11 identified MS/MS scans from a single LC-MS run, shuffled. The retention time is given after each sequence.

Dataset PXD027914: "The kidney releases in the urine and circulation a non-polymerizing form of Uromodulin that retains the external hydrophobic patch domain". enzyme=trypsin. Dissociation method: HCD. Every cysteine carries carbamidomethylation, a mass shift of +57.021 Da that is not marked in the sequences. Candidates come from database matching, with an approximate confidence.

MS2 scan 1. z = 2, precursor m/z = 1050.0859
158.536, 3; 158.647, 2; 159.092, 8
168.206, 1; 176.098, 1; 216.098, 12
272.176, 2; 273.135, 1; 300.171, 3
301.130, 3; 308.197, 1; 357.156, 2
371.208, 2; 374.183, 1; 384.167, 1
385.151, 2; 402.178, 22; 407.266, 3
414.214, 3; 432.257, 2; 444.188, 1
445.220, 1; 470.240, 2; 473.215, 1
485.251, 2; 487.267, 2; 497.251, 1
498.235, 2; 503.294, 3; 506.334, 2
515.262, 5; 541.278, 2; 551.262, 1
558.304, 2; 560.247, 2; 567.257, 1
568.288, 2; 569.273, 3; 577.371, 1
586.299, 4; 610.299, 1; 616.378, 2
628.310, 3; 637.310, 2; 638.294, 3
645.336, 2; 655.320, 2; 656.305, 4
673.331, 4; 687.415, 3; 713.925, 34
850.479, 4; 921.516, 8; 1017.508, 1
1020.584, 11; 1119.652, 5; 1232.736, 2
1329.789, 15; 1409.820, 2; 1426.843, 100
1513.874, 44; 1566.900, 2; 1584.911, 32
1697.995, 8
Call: TNWLASPPLVVAYALAGTVR (0.99)
Fragment matches:
ion	m/z
imm. W	159.092
b2	216.098
internal WL-CO	272.176
internal NW-CO	273.135
internal WL	300.171
internal NW	301.130
internal PPL	308.197
internal WLA	371.208
a3	374.183
b3-H2O	384.167
b3-NH3	385.151
b3	402.178
internal PPLV	407.266
internal NWL	414.214
y4	432.257
internal NWLA	485.251
a4	487.267
b4-H2O	497.251
b4-NH3	498.235
y5	503.294
internal PPLVV	506.334
b4	515.262
a5	558.304
b5-H2O	568.288
b5-NH3	569.273
internal PPLVVA	577.371
b5	586.299
y6	616.378
a6	645.336
b6-H2O	655.320
b6-NH3	656.305
b6	673.331
y7	687.415
y14 2+	713.925
y8	850.479
y9	921.516
y10	1020.584
y11	1119.652
y12	1232.736
y13	1329.789
y14-NH3	1409.820
y14	1426.843
y15	1513.874
y16-H2O	1566.900
y16	1584.911
y17	1697.995
tR = 166.1 min

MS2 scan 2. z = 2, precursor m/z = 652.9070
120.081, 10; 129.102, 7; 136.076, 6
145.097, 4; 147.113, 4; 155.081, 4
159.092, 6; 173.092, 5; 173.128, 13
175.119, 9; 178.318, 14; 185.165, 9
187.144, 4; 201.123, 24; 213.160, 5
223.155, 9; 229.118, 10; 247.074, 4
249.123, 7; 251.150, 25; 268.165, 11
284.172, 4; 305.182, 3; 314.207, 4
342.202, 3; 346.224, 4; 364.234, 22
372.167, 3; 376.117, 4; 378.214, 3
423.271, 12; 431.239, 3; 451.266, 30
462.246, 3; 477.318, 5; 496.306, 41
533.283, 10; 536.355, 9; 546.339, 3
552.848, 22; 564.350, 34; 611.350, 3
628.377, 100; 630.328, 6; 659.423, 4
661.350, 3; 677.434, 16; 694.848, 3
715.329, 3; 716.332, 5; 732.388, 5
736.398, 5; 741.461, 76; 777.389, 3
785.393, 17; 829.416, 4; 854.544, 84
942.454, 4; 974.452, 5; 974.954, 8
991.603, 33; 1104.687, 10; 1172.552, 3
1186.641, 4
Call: TVLHLIPSGVLR (0.99)
Fragment matches:
ion	m/z
a2	173.128
y1	175.119
internal VL-CO	185.165
b2	201.123
internal VL	213.160
internal LH-CO	223.155
internal LH	251.150
b3	314.207
internal LHL	364.234
a4	423.271
b4	451.266
internal LHLI	477.318
y9 2+	496.306
a5	536.355
b5-H2O	546.339
y10 2+	552.848
b5	564.350
y6-NH3	611.350
y6	628.377
b6-H2O	659.423
b6	677.434
y7	741.461
y8	854.544
y9	991.603
y10	1104.687
tR = 83.2 min

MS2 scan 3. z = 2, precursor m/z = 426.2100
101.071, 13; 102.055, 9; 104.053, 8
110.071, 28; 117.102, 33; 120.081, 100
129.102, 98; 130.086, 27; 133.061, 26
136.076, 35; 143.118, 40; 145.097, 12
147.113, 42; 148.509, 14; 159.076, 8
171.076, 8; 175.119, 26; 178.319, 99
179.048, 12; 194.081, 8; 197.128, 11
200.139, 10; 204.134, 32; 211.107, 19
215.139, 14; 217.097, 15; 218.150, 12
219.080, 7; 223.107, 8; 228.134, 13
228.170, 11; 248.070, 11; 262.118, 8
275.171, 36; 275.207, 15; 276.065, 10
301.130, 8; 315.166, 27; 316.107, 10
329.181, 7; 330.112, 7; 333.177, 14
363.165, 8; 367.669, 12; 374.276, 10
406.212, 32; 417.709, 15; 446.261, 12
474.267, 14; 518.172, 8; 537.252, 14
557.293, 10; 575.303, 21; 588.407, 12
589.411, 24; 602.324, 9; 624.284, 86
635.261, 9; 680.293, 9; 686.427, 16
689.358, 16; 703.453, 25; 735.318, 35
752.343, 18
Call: VQSMMGAK (0.99)
Fragment matches:
ion	m/z
imm. Q	101.071
imm. M	104.053
y1-H2O	129.102
y1-NH3	130.086
y1	147.113
a2	200.139
b2-NH3	211.107
y2	218.150
b2	228.134
y3	275.171
b3	315.166
y7-H2O 2+	367.669
y4	406.212
y5	537.252
y6	624.284
y7-NH3	735.318
y7	752.343
tR = 11.7 min

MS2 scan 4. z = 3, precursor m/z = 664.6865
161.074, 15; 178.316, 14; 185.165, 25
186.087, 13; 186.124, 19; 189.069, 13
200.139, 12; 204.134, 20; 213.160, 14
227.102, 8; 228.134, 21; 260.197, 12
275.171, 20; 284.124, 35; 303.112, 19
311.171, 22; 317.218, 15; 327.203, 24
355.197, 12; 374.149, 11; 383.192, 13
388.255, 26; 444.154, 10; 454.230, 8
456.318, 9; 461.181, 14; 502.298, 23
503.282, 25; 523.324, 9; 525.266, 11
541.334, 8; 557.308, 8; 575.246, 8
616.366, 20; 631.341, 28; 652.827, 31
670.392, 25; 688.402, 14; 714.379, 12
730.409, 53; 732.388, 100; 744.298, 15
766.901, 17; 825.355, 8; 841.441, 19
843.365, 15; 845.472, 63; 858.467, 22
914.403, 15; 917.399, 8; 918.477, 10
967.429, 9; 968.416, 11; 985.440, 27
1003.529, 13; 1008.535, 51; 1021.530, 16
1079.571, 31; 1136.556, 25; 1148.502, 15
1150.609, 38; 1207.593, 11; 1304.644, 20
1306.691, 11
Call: VLNLTFPADYQNLDLAGK (0.99)
Fragment matches:
ion	m/z
a2	185.165
y2-H2O	186.124
y2	204.134
b2	213.160
y3	275.171
internal PAD	284.124
b3	327.203
y4	388.255
y5	503.282
b5-H2O	523.324
b5	541.334
internal PADYQ	575.246
y6	616.366
y12 2+	652.827
b6-H2O	670.392
b6	688.402
y7	730.409
y8-NH3	841.441
y8	858.467
y9-H2O	1003.529
y9	1021.530
y10	1136.556
y11	1207.593
y12	1304.644
Looks chimeric with: GMNASPEGVAAYLTENAGKL, 3+, precursor 665.00. Ions: b2 189.069, y2 260.197, b3 303.112, y3 317.218, b4 374.149, b5 461.181, y5 502.298, y6 631.341, y7 732.388, b8 744.298, b9 843.365, y8 845.472, b10 914.403, b11 985.440, y9 1008.535, y10 1079.571, b12 1148.502, y11 1150.609, y13 1306.691
tR = 136.6 min

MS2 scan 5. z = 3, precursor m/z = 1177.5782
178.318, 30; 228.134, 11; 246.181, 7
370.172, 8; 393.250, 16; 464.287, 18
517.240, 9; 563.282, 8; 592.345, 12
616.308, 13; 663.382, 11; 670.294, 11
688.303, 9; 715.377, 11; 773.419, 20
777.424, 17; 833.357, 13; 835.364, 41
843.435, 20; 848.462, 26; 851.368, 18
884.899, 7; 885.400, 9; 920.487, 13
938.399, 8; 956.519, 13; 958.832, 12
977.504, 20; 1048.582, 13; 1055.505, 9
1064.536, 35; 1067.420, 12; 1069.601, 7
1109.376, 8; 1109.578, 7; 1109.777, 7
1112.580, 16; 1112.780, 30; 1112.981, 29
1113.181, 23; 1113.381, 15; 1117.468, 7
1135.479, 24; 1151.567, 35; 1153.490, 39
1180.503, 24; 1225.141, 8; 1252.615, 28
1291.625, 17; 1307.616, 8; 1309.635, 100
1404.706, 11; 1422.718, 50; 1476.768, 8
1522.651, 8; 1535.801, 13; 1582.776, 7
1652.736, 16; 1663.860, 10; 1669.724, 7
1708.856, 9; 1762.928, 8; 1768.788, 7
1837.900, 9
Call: AGAAGSSWYSSQPTGNFVVQILGTSSEANAQAFVK (0.99)
Fragment matches:
ion	m/z
internal VQ	228.134
y2	246.181
internal PTGN	370.172
y3	393.250
y4	464.287
internal PTGNF	517.240
y5	592.345
internal PTGNFV	616.308
y6	663.382
b8-H2O	670.294
b8	688.303
y7	777.424
b9-H2O	833.357
y8	848.462
b9	851.368
b10	938.399
y9	977.504
y10	1064.536
b12-H2O	1135.479
y11	1151.567
b12	1153.490
y12	1252.615
y13-H2O	1291.625
y13	1309.635
y14-H2O	1404.706
y14	1422.718
b16	1522.651
y15	1535.801
y16	1663.860
b17	1669.724
y17	1762.928
b18	1768.788
Looks chimeric with: FSGLIETMDEAIKFPIWTEK, 2+, precursor 1178.10. Ions: y4 563.282, y6 773.419, y7 920.487, y8 1048.582, b12 1307.616, y12 1476.768, b14 1582.776, y14 1708.856, y15 1837.900
tR = 161.7 min

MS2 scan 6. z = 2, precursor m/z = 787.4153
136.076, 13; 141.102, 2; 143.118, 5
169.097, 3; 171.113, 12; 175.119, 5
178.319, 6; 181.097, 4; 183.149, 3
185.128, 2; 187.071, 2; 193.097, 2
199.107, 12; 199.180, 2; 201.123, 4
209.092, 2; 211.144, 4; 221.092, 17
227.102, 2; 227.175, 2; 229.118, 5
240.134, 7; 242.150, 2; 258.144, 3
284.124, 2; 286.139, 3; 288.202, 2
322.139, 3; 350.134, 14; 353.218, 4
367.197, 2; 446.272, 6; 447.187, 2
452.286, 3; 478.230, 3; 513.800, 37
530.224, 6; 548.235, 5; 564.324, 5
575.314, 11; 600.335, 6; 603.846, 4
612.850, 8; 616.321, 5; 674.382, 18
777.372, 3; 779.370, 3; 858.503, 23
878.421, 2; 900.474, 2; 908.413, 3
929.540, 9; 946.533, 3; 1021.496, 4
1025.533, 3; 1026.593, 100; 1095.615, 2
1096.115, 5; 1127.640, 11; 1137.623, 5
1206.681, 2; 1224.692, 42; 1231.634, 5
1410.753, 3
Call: YGEPTPAALVESALR (0.99)
Fragment matches:
ion	m/z
imm. Y	136.076
internal PA-CO	141.102
internal PA	169.097
internal PT-CO	171.113
y1	175.119
internal PT-H2O	181.097
internal AL	185.128
internal GE	187.071
a2	193.097
internal PT	199.107
internal VE-CO	201.123
internal EP-H2O	209.092
b2	221.092
internal EP	227.102
internal VE	229.118
internal PAA	240.134
internal GEP	284.124
y2	288.202
a3	322.139
b3	350.134
internal PAAL	353.218
internal PTPA	367.197
y4	446.272
b4	447.187
internal PAALV	452.286
y10 2+	513.800
b5-H2O	530.224
b5	548.235
y11 2+	564.324
y5	575.314
y12-H2O 2+	603.846
y12 2+	612.850
y6	674.382
y8	858.503
y9	929.540
y10	1026.593
y11	1127.640
y12-H2O	1206.681
y12	1224.692
y14	1410.753
tR = 119.0 min

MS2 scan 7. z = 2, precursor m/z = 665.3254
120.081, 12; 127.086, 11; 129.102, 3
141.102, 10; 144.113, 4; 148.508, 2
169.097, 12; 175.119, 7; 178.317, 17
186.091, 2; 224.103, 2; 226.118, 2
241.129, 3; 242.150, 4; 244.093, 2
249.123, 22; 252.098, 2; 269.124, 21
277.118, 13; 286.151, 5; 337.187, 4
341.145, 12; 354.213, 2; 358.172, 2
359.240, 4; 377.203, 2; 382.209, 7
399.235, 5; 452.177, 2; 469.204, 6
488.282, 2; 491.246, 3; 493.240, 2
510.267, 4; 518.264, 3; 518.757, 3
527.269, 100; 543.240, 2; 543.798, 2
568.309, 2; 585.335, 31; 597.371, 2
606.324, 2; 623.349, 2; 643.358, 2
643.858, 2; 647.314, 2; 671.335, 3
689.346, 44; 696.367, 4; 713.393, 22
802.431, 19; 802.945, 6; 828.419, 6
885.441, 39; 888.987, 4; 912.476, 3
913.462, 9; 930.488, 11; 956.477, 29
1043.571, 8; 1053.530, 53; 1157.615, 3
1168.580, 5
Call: FEPAGDQPEAIR (0.99)
Fragment matches:
ion	m/z
imm. F	120.081
internal PA-CO	141.102
internal PA	169.097
y1	175.119
internal QP	226.118
internal DQ	244.093
a2	249.123
b2	277.118
internal DQP	341.145
y3	359.240
internal PAGDQ	469.204
y4	488.282
y10-H2O 2+	518.264
y10-NH3 2+	518.757
y10 2+	527.269
y5-NH3	568.309
y5	585.335
y6-NH3	696.367
y6	713.393
y7	828.419
y8	885.441
y9	956.477
y10	1053.530
tR = 44.4 min

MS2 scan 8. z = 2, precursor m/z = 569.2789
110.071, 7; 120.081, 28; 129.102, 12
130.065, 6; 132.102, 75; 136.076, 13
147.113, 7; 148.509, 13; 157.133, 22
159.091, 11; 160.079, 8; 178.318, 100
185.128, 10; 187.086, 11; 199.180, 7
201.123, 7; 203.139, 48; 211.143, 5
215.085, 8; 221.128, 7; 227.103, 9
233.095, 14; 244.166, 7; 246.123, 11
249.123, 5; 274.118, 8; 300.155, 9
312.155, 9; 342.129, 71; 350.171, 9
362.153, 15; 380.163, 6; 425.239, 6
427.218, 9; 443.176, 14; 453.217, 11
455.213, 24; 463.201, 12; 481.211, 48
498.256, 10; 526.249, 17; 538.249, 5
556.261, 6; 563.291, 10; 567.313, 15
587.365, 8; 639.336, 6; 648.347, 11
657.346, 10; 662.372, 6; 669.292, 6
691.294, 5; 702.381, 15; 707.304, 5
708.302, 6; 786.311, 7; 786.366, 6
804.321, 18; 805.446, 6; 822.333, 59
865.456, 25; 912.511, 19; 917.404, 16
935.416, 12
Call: MTFTPEDLAL (0.99)
Fragment matches:
ion	m/z
imm. F	120.081
y1	132.102
y2-H2O	185.128
y2	203.139
b2-H2O	215.085
b2	233.095
internal DLA	300.155
internal PED	342.129
internal TFT	350.171
b3-H2O	362.153
b3	380.163
internal TPED	443.176
a4	453.217
internal PEDL	455.213
b4-H2O	463.201
b4	481.211
internal PEDLA	526.249
y6-H2O	639.336
y6	657.346
b6	707.304
b7-H2O	804.321
b7	822.333
b8-H2O	917.404
b8	935.416
tR = 138.8 min

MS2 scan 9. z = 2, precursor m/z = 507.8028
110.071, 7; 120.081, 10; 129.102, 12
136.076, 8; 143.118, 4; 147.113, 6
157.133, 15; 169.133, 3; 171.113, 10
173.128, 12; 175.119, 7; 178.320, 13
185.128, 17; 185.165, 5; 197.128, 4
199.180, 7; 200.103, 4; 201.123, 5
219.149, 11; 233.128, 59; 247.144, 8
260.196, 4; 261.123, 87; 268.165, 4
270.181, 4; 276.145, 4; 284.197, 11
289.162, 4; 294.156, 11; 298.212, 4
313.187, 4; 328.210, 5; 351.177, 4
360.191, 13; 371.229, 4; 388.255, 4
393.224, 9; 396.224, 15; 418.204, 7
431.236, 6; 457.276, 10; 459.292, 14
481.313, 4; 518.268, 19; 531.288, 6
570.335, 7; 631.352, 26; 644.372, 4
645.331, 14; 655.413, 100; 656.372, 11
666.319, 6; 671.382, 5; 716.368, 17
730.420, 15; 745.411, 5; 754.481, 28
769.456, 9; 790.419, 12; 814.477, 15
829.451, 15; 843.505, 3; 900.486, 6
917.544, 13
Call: PYVPVAQLK (0.99)
Fragment matches:
ion	m/z
y1-H2O	129.102
imm. Y	136.076
internal VA-CO	143.118
y1	147.113
internal VP-CO	169.133
internal VA	171.113
internal VP	197.128
internal AQ	200.103
a2	233.128
y2	260.196
b2	261.123
internal PVA	268.165
internal AQL	313.187
y6 2+	328.210
b3	360.191
y3-NH3	371.229
y3	388.255
internal PVAQ	396.224
y4	459.292
y6	655.413
y7	754.481
y8	917.544
tR = 54.9 min

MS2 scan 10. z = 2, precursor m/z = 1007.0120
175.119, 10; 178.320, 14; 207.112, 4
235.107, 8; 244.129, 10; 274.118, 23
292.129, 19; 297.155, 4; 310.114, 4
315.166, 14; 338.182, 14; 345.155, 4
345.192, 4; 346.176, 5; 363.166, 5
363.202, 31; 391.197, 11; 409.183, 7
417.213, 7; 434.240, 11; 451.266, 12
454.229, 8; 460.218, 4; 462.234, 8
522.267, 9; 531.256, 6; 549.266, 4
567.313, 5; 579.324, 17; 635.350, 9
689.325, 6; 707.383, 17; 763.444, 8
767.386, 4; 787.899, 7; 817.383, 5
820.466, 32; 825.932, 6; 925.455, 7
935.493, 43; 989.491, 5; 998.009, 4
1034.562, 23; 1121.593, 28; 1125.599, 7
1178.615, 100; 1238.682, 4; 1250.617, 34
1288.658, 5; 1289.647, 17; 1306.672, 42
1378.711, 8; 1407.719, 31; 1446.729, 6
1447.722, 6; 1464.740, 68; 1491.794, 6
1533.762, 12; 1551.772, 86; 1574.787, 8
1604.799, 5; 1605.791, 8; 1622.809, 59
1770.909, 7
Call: FSGVASGTQGSVDLQQLYR (0.90)
Fragment matches:
ion	m/z
y1	175.119
a2	207.112
b2	235.107
internal SGV	244.129
b3-H2O	274.118
b3	292.129
internal SGVA	315.166
y2	338.182
a4	363.202
b4	391.197
y3-NH3	434.240
y3	451.266
b5	462.234
b6-H2O	531.256
b6	549.266
y4	579.324
b8-H2O	689.325
y5	707.383
y14-H2O 2+	767.386
b9-H2O	817.383
y6	820.466
y7	935.493
y8	1034.562
y9	1121.593
y10	1178.615
y11-H2O	1288.658
y11-NH3	1289.647
y11	1306.672
y12	1407.719
y13-H2O	1446.729
y13-NH3	1447.722
y13	1464.740
y14-H2O	1533.762
y14	1551.772
y15-H2O	1604.799
y15-NH3	1605.791
y15	1622.809
tR = 96.2 min

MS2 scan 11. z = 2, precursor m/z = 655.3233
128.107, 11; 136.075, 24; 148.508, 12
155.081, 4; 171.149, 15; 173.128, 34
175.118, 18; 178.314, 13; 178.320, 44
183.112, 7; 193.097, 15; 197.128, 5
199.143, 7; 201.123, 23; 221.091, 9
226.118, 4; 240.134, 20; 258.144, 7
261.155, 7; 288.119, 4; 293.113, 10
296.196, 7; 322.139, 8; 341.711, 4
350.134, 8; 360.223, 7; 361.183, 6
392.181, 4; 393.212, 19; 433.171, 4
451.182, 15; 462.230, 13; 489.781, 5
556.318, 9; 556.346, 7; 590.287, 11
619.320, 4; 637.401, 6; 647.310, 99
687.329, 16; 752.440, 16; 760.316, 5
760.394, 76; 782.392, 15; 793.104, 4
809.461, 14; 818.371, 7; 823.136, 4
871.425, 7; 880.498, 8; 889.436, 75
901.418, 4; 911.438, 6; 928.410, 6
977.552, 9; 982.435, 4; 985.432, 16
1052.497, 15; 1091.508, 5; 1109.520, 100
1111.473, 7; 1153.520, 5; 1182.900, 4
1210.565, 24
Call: VTGYELGQTADR (0.99)
Fragment matches:
ion	m/z
imm. Y	136.075
a2	173.128
y1	175.118
b2-H2O	183.112
internal GY-CO	193.097
b2	201.123
internal GY	221.091
b3-H2O	240.134
b3	258.144
internal TAD	288.119
internal YE	293.113
internal TGY	322.139
internal GYE	350.134
y3	361.183
internal TGYE	451.182
y4	462.230
y5	590.287
y6	647.310
y7	760.394
y8-H2O	871.425
y8	889.436
y9	1052.497
y10-H2O	1091.508
y10	1109.520
y11	1210.565
tR = 38.7 min